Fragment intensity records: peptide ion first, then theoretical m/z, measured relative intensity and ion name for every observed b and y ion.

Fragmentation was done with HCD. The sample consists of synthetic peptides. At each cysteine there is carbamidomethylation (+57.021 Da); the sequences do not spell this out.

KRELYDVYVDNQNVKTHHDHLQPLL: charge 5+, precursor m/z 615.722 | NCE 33
<peaks>
132.102, 7001 y1
245.186, 1300 y2
264.169, 200 b4²⁺
285.203, 300 b2
342.239, 3300 y3
345.700, 1400 b5²⁺
403.214, 9999 b6²⁺
404.216, 1200 y10³⁺
414.246, 300 b3
452.748, 7402 b7²⁺
527.330, 700 b4
534.280, 4799 b8²⁺
583.814, 1700 b9²⁺
605.820, 800 y10²⁺
641.327, 1899 b10²⁺
690.393, 1000 b5
698.349, 500 b11²⁺
747.378, 300 b18³⁺
762.378, 500 b12²⁺
785.721, 600 b19³⁺
805.420, 3200 b6
819.400, 300 b13²⁺
831.407, 1200 b20³⁺
868.934, 200 b14²⁺
869.102, 900 b21³⁺
897.474, 100 y15²⁺
904.489, 2300 b7
911.788, 1000 b22³⁺
1067.552, 700 b8
</peaks>

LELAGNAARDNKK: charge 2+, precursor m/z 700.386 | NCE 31
<peaks>
147.113, 3076 y1
243.134, 9999 b2
275.208, 1538 y2
356.218, 3076 b3
389.251, 1538 y3
427.255, 1538 b4
522.781, 3845 y10²⁺
579.323, 8461 y11²⁺
643.844, 769 y12²⁺
802.453, 1538 y7
916.496, 1538 y8
973.517, 5385 y9
1011.522, 3845 b10
1044.554, 4614 y10
1125.565, 1538 b11
1157.639, 3076 y11
1253.660, 2307 b12
</peaks>

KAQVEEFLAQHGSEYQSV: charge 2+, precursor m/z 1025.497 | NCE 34
<peaks>
118.086, 1667 y1
200.139, 6920 b2
205.118, 2820 y2
328.198, 6920 b3
333.177, 1923 y3
427.266, 5383 b4
496.240, 897 y4
556.309, 3717 b5
641.333, 2308 b11²⁺
669.844, 3205 b12²⁺
685.352, 2691 b6
713.360, 3334 b13²⁺
777.881, 7435 b14²⁺
832.420, 3846 b7
859.413, 2949 b15²⁺
906.395, 9999 y8
923.442, 2564 b16²⁺
945.504, 4358 b8
966.958, 769 b17²⁺
1016.541, 4616 b9
1034.454, 641 y9
1105.491, 2820 y10
1144.600, 4230 b10
1218.575, 1667 y11
1281.659, 1794 b11
1365.643, 1282 y12
</peaks>

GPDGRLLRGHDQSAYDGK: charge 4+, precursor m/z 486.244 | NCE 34
<peaks>
147.113, 8500 y1
155.081, 1100 b2
204.134, 8900 y2
241.616, 300 y4²⁺
270.108, 900 b3
319.161, 6801 y3
353.865, 600 b10³⁺
392.207, 2700 b11³⁺
433.254, 200 b8²⁺
434.894, 3300 b12³⁺
461.764, 900 b9²⁺
463.904, 1999 b13³⁺
482.225, 4799 y4
483.231, 1100 b5
487.583, 400 b14³⁺
530.294, 4199 b10²⁺
553.262, 2199 y5
558.289, 1600 y15³⁺
580.280, 700 b16³⁺
587.807, 9999 b11²⁺
596.315, 1600 b6
596.631, 1800 y16³⁺
640.294, 2500 y6
651.837, 1600 b12²⁺
695.353, 1700 b13²⁺
730.871, 1999 b14²⁺
812.403, 700 b15²⁺
</peaks>

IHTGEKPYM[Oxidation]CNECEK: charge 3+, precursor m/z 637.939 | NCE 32
<peaks>
147.113, 1400 y1
251.150, 9999 b2
276.155, 500 y2
352.198, 900 b3
436.186, 1300 y3
538.262, 300 b5
565.229, 400 y4
617.273, 300 b10²⁺
623.730, 1200 y9²⁺
679.272, 800 y5
687.778, 1200 y10²⁺
738.816, 200 b12²⁺
752.299, 100 y11²⁺
780.810, 1899 y12²⁺
831.334, 5898 y13²⁺
839.302, 1300 y6
899.863, 300 y14²⁺
986.338, 700 y7
1149.401, 400 y8
1246.454, 2800 y9
</peaks>

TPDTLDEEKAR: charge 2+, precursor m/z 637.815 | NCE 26
<peaks>
175.119, 500 y1
199.108, 1100 b2
246.156, 600 y2
314.135, 1600 b3
374.251, 700 y3
415.182, 1200 b4
430.727, 200 y7²⁺
481.251, 1300 y8²⁺
503.294, 700 y4
528.266, 600 b5
538.765, 3899 y9²⁺
587.291, 9999 y10²⁺
632.336, 1600 y5
643.293, 900 b6
747.363, 2800 y6
772.336, 200 b7
860.447, 1700 y7
901.379, 200 b8
961.495, 1400 y8
1076.522, 1700 y9
1100.511, 100 b10
1173.575, 200 y10
</peaks>

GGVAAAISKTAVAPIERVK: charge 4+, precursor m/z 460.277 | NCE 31
<peaks>
147.113, 1100 y1
214.119, 1700 b3
246.181, 100 y2
285.156, 1300 b4
322.708, 100 y5²⁺
356.193, 1200 b5
371.235, 9999 y6²⁺
402.282, 600 y3
406.753, 2199 y7²⁺
427.230, 300 b6
428.748, 300 b10²⁺
433.598, 100 y12³⁺
456.287, 500 y8²⁺
464.267, 100 b11²⁺
471.293, 900 y13³⁺
491.806, 200 y9²⁺
494.972, 500 y14³⁺
518.651, 1300 y15³⁺
531.325, 2099 y4
540.314, 400 b7
542.330, 400 y10²⁺
606.377, 500 y11²⁺
644.409, 1800 y5
649.893, 1300 y12²⁺
654.388, 100 b15²⁺
706.435, 1100 y13²⁺
741.462, 7001 y6
741.954, 1600 y14²⁺
777.472, 1899 y15²⁺
812.499, 1899 y7
856.489, 600 b10
911.567, 600 y8
927.526, 200 b11
982.604, 500 y9
1026.594, 200 b12
1083.652, 700 y10
</peaks>

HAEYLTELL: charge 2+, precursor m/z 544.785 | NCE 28
<peaks>
132.102, 2600 y1
209.103, 500 b2
245.186, 2600 y2
338.146, 400 b3
358.174, 200 b6²⁺
422.695, 100 b7²⁺
479.237, 200 b8²⁺
501.209, 1200 b4
614.293, 2300 b5
715.341, 1300 b6
844.384, 9999 b7
957.468, 1899 b8
</peaks>

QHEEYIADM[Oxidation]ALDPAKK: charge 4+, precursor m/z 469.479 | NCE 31
<peaks>
147.113, 3515 y1
222.152, 1538 y4²⁺
266.125, 1208 b2
275.208, 1208 y2
346.245, 769 y3
395.167, 769 b3
443.298, 9999 y4
445.244, 1867 y8²⁺
502.758, 1977 y9²⁺
524.210, 2856 b4
538.276, 4724 y10²⁺
558.325, 2636 y5
659.293, 989 b11²⁺
671.409, 2307 y6
687.273, 5712 b5
742.446, 3405 y7
800.357, 1208 b6
</peaks>